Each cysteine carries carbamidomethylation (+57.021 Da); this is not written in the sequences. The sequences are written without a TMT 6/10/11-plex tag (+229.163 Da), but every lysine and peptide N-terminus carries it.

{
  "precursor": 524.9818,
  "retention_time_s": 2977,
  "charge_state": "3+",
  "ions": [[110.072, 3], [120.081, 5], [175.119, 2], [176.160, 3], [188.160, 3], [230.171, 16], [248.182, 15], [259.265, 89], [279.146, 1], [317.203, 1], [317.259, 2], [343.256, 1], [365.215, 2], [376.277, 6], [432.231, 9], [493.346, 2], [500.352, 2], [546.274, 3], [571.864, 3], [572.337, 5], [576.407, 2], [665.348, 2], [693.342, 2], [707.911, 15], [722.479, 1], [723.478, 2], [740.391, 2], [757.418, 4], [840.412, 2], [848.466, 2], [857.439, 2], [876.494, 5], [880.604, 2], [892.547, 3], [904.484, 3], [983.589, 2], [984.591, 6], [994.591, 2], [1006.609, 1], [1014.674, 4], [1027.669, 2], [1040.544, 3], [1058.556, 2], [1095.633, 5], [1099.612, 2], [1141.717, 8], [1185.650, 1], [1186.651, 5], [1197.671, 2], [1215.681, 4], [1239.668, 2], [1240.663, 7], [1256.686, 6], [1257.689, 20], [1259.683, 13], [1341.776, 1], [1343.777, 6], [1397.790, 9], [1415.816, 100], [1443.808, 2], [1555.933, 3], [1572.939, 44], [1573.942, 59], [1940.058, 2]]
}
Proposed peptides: {"SDNFFKK": 0.90}
Calculated monoisotopic mass: 1571.9280 Da
Error: -2.8 ppm
Explained intensity: 30%
Cleavages seen: 6 of 6
Protein match: Uncharacterized membrane protein YkoX (ykoX, O34908)
Residues: 108-114
Taxon: Bacillus subtilis
Precursor neutral mass: 1571.924 Da
Residues whose order the peaks leave open: none
Fragment annotation: 120.081 is immonium F | 230.171 is intact tag | 317.203 is b1 | 376.277 is y1 | 432.231 is b2 | 546.274 is b3 | 665.348 is a4 | 693.342 is b4 | 840.412 is b5 | 880.604 is y3 | 1027.669 is y4 | 1141.717 is y5 | 1197.671 is b6 | 1572.939 is precursor | 1573.942 is precursor 13C

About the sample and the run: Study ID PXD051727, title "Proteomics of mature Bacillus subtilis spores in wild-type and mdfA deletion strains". Organism of origin: Bacillus subtilis PY79. Conditions of this sample: strain: PY79; material: mature spores; extract: high pH reversed-phase peptide fraction; fraction: 7. Proteins were proteolysed with trypsin. Acquisition instrument: Orbitrap Fusion.